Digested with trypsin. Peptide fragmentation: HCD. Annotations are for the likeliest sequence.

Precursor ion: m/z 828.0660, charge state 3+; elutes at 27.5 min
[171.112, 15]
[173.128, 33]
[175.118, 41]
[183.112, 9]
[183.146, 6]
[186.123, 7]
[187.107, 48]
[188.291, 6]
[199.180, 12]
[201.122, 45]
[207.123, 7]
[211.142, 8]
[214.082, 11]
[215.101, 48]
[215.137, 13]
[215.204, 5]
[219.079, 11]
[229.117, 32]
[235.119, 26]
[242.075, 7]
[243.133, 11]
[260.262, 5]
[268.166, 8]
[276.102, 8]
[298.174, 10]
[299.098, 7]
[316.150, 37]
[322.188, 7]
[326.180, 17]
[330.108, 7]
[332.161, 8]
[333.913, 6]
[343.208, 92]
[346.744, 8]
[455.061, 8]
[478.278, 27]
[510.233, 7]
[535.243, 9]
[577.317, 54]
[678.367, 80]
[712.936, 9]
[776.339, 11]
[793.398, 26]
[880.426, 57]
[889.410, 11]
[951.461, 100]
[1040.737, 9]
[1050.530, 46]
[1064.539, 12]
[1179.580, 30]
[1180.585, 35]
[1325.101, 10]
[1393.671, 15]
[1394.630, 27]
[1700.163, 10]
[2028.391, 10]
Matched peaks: int VA 171.112; y1 175.118; int VD-CO 187.107; a2 201.122; int PH-CO 207.123; int VD 215.101; int IT 215.137; int M[Oxidation]A 219.079; b2 229.117; int PH 235.119; int QM[Oxidation] 276.102; int TVD 316.150; y3-NH3 326.180; int M[Oxidation]AI 332.161; y3 343.208; y5 577.317; y6 678.367; b8 776.339; y7 793.398; y8 880.426; b9 889.410; y9 951.461; y10 1050.530; y11 1179.580; y11 13C 1180.585; y13 1393.671
Interpretation: IDGSGQM[Oxidation]AITVDVEVASDTPHPAR [0.99]
Modified residues: oxidation on M7
Calculated mass: 2481.1806 Da
Precursor mass error: -1.8 ppm
Matched intensity: 74%
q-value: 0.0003